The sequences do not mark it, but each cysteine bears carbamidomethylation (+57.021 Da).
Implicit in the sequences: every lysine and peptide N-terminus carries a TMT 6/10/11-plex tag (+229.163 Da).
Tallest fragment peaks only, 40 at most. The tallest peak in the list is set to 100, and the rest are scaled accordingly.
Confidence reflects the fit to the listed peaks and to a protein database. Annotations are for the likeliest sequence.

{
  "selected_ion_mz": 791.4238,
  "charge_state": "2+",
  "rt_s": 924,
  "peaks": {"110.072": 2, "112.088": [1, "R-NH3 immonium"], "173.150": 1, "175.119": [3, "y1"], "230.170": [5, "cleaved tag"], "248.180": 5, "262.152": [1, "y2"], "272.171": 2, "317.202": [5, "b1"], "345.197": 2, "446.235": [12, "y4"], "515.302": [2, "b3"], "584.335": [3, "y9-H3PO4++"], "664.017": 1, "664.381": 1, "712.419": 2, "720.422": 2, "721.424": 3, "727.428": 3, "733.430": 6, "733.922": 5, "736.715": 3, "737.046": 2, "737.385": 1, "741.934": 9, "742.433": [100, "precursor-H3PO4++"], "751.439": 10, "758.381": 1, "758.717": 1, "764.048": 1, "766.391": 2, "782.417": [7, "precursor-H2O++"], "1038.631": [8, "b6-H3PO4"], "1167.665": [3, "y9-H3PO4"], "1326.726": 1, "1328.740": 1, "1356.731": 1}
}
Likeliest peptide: SPTPKS(ph)PSSR
Assignment confidence: 98%
Competing matches: n/a
Modifications: phosphorylation on S6; Elemental formula: C59[13C]8H115N16[15N]2O23P; Calculated monoisotopic mass: 1580.8329 Da; Backbone bonds with an ion: 5 of 9; Protein: Actopaxin (parvaa, Q6DRM4); Position in protein: 14-23; Measured neutral mass: 1580.833 Da

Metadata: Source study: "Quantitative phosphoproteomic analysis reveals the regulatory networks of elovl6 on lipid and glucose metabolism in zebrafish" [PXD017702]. Source species: Danio rerio. Conditions of this sample: material: liver; extract: IMAC phosphopeptide enrichment; tmt mix: wild type and elovl6 knockout livers. Proteolysis was carried out with trypsin. Recorded with HCD fragmentation (instrument: Q Exactive Plus).